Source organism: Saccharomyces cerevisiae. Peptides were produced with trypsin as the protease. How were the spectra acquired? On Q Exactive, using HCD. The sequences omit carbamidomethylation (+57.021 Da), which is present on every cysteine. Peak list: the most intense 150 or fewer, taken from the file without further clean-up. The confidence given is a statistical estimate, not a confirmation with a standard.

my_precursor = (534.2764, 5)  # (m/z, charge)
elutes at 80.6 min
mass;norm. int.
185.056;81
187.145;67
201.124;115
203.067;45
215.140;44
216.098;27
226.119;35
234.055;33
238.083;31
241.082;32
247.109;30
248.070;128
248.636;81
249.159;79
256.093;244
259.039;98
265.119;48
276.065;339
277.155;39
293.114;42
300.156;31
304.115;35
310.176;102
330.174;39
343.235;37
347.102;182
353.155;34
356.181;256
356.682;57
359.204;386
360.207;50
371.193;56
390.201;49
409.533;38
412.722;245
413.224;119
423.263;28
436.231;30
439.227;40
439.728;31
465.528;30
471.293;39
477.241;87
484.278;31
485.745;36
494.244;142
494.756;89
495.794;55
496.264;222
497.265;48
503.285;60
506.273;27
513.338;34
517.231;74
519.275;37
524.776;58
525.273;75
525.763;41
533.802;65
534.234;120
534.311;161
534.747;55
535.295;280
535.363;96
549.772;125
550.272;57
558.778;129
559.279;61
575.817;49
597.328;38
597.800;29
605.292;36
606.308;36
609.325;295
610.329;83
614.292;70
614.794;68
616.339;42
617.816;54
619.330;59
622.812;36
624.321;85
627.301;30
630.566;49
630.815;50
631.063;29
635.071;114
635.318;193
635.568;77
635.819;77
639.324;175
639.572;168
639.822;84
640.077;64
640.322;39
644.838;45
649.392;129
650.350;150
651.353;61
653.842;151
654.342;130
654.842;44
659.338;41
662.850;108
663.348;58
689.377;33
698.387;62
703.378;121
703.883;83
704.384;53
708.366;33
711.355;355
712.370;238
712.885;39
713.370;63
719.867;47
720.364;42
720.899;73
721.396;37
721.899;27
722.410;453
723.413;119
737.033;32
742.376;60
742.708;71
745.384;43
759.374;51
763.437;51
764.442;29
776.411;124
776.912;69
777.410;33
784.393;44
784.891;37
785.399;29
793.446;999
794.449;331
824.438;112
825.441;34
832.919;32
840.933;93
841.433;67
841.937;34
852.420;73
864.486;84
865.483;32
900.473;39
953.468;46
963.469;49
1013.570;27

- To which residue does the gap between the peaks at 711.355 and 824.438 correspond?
  The two peaks differ by 113.083; this matches leucine or isoleucine (L/I), residue mass 113.084.

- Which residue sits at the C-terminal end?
  R (arginine).

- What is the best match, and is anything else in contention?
  ISNKSELQIHSSVQEYISQHPSR
Probability: 99%

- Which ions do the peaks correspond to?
  359.204 is y3+ | 711.355 is y6+ | 356.181 is y6++ | 412.722 is y7++ | 496.264 is y4+ | 653.842 is b12-H2O++ | 654.342 is b12-H2O++ M+1 | 558.778 is y9++ | 549.772 is y9-H2O++ | 776.411 is b14++ | 703.378 is b13-H2O++ | 413.224 is y7++ M+1 | 201.124 is b2+ | 824.438 is y7+ | 662.850 is b12++ | 840.933 is b15++ | 624.321 is y5+ | 703.883 is b13-H2O++ M+1 | 248.636 is y4++ | 742.708 is y19+++ M+1 | 614.292 is y10-NH3++ | 776.912 is b14++ M+1 | 614.794 is y10-NH3++ M+1 | 841.433 is b15++ M+1 | 559.279 is y9++ M+1 | 742.376 is y19+++ | 619.330 is b11++ | 663.348 is b12++ M+1 | 550.272 is y9-H2O++ M+1 | 356.682 is y6++ M+1 | 371.193 is ELQ internal | 704.384 is b13-H2O++ M+2 | 759.374 is y13++ | 360.207 is y3+ M+1 | 575.817 is b10++ | 497.265 is y4+ M+1 | 654.842 is b12-H2O++ M+2 | 659.338 is b6+ | 330.174 is b6++ | 900.473 is b8+ | 606.308 is y5-H2O+ | 485.745 is y8-NH3++ | 622.812 is y10++ | 825.441 is y7+ M+1 | 353.155 is SQH internal | 841.937 is b15++ M+2 | 777.410 is b14++ M+2 | 484.278 is ELQI internal | 1013.570 is b9+
Looks chimeric with: SDTLFLGGEK/2 at m/z 533.77, with 203.067 is b2+ | 304.115 is b3+ | 390.201 is y4+ | 503.285 is y5+ | 650.350 is y6+ | 763.437 is y7+ | 864.486 is y8+